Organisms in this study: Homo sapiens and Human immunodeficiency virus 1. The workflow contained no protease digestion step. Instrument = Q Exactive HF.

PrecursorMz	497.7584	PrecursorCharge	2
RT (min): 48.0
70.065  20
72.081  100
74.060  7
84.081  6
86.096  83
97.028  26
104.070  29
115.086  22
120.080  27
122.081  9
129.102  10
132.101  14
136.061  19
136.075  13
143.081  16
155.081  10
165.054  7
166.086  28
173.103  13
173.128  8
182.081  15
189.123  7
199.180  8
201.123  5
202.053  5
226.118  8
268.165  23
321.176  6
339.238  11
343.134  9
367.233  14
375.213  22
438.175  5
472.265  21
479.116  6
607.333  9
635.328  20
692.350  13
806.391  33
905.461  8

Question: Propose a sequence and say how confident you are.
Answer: RAFPYGNVA
Match confidence: secure, 99%

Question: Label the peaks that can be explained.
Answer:
y2+: 189.12
b3+: 375.21
b4+: 472.27
b5+: 635.33
b6+: 692.35
b7+: 806.39
b8+: 905.46
a5+: 607.33
immonium P: 70.07
immonium V: 72.08
immonium F: 120.08
immonium Y: 136.08